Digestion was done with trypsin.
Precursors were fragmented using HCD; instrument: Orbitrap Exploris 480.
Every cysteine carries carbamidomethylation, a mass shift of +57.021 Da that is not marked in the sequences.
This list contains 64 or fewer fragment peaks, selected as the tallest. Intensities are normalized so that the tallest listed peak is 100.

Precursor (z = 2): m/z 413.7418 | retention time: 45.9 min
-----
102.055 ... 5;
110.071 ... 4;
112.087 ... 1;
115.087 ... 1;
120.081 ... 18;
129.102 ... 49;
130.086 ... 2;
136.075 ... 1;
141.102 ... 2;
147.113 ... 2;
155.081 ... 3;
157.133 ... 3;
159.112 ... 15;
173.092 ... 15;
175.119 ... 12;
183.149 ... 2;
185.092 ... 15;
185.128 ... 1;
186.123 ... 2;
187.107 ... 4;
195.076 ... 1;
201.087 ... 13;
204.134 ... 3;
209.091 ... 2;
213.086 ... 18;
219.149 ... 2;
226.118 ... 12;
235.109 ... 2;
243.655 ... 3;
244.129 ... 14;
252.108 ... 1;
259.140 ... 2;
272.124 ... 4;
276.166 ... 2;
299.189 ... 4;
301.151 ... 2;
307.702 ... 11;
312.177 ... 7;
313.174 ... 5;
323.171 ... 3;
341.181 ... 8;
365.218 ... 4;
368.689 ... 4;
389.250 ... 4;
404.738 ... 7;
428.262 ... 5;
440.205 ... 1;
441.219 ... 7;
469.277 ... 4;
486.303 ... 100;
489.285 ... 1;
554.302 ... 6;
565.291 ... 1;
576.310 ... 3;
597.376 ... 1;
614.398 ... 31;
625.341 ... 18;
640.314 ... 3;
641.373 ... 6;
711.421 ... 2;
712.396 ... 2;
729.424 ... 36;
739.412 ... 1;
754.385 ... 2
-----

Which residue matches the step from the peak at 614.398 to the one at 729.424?
The match is aspartate (D): gap 115.026, residue mass 115.027.

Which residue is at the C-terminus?
The residue is arginine (R).

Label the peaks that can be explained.
y1 175.119
y2 276.166
y3 389.250
y4 486.303
y4++ 243.655
y5 614.398
y5++ 307.702
y6 729.424
y6++ 365.218
b2 213.086
b3 341.181
y2-NH3 259.140
y4-NH3 469.277
y5-NH3 597.376
y5-NH3++ 299.189
y6-H2O 711.421
y6-NH3 712.396
b2-H2O 195.076
b3-H2O 323.171
a2 185.092
parent-H2O++ 404.738
int DK 244.129
imm. R-NH3 112.087

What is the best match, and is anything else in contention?
#1 PDKPITR - 0.99